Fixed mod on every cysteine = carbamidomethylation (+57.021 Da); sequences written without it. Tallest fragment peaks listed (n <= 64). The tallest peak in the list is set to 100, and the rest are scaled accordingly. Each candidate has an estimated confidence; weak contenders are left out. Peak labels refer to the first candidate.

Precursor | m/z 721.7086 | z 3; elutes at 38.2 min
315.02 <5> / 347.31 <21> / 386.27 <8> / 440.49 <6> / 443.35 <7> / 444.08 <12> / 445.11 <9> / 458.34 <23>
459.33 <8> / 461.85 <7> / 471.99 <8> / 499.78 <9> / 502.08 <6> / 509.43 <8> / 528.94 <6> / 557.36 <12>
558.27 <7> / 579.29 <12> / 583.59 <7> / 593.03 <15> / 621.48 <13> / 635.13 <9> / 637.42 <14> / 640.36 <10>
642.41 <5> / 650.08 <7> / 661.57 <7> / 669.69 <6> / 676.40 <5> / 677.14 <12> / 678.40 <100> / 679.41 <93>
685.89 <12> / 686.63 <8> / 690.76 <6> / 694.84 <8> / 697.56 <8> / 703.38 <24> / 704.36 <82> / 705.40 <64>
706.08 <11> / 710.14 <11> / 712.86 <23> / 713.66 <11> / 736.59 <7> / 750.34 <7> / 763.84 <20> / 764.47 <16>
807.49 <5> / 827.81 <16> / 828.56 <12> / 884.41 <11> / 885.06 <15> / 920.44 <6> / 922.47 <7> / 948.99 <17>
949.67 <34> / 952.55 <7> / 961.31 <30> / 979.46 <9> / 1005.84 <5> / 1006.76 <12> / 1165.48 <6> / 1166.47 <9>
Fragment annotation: y4 (509.43); y5 (637.42); y6 (736.59); y7 (807.49); y8 (922.47); y8²⁺ (461.85); y9 (979.46); y11 (1165.48); y18²⁺ (961.31); b8²⁺ (443.35); b9²⁺ (499.78); b11²⁺ (593.03); b12²⁺ (621.48); b15²⁺ (763.84); b16²⁺ (827.81); b17²⁺ (884.41); b18²⁺ (948.99)
Putative peptide: IEPHHTAVLGEGDAVQLENK[Label:13C(6)] (99%)
Molecular formula: C87[13C]6H149N27O32
Mass error: -1.1 ppm
Intensity explained: 20%
Bond coverage: 11 of 19
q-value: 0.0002
From protein: Pirin (Pir, Q9D711)
Residues the ladder does not order: I1-E2, P3-V8, G10-E11, N19-K20

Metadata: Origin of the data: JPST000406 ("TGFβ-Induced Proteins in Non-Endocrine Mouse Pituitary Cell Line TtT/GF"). Species sampled: Mus musculus. Digested with trypsin. Instrument of acquisition: LTQ Orbitrap. Expect fragment mass errors of up to 0.5 m/z.